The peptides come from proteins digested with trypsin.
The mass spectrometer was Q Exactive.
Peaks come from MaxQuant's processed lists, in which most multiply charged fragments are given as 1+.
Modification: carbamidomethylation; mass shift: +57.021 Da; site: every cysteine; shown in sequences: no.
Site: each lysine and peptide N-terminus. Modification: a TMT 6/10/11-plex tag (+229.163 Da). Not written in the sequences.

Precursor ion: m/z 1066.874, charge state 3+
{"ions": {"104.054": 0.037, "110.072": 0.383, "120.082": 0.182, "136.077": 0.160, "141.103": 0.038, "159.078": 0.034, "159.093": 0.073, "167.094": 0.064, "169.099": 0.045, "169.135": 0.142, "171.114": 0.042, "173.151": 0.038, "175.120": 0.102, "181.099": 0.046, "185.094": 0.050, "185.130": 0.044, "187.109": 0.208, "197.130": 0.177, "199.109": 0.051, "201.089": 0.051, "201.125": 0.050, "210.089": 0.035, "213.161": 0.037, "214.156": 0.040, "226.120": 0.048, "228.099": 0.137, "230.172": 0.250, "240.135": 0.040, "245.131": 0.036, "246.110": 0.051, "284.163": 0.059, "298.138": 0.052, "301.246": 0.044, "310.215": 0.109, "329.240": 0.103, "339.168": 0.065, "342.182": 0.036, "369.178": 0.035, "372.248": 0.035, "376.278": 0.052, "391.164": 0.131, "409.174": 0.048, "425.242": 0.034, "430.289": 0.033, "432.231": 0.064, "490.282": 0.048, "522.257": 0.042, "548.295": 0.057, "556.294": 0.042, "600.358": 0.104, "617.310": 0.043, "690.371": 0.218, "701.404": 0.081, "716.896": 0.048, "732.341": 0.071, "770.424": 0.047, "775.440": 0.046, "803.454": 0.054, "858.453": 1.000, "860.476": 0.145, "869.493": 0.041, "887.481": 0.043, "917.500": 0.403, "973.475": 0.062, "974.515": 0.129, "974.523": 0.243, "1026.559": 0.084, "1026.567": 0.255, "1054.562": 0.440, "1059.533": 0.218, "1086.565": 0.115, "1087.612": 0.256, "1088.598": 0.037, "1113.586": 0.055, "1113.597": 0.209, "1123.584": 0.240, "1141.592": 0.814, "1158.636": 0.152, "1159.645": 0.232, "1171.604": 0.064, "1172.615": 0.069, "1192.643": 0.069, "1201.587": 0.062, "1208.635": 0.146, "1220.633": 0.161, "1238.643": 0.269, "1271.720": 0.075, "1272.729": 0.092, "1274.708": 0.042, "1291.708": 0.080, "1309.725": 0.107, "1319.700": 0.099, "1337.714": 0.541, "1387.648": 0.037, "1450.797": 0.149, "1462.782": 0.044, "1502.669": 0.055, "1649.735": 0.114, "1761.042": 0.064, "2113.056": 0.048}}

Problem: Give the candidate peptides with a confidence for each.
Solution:
  VTMELGGHSPVLVFDDADIDPAAEMLAR (0.99)

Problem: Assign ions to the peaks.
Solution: y1 at 175.12, y4 at 490.28, y8 at 858.45, y9 at 973.48, y10 at 1086.57, y11 at 1201.59, y13 at 1387.65, y14 at 1502.67, b1 at 329.24, b2 at 430.29, b4 at 690.37, b5 at 803.45, b6 at 860.48, b7 at 917.50, b8 at 1054.56, b9 at 1141.59, b10 at 1238.64, b11 at 1337.71, b12 at 1450.80, b13(2+) at 775.44, b18 at 2113.06, b9-H2O at 1123.58, b10-H2O at 1220.63, b11-H2O at 1319.70, b12-H2O(2+) at 716.90, a1 at 301.25, a8 at 1026.57, a9 at 1113.60, a11 at 1309.73, PA-CO internal at 141.10, PA internal at 169.10, PV-CO internal at 169.14, LG internal at 171.11, SP internal at 185.09, LA internal at 185.13, PV internal at 197.13, AE internal at 201.09, VL internal at 213.16, PAA internal at 240.14, ML internal at 245.13, SPV internal at 284.16, PVL internal at 310.22, PAAE internal at 369.18, imm. M at 104.05, imm. H at 110.07, imm. F at 120.08, tag ion at 230.17

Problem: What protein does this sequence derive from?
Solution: NAD-dependent succinate-semialdehyde dehydrogenase (gabD4, Q0JZI5), residues 246 to 273.

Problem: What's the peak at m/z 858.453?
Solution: mz=858.453; ion=y8; description=the last 8 residues (PAAEMLAR), charge 1+

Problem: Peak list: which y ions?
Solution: y1, y4, y8, y9, y10, y11, y13 and y14.

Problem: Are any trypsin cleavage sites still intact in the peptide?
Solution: No missed cleavages.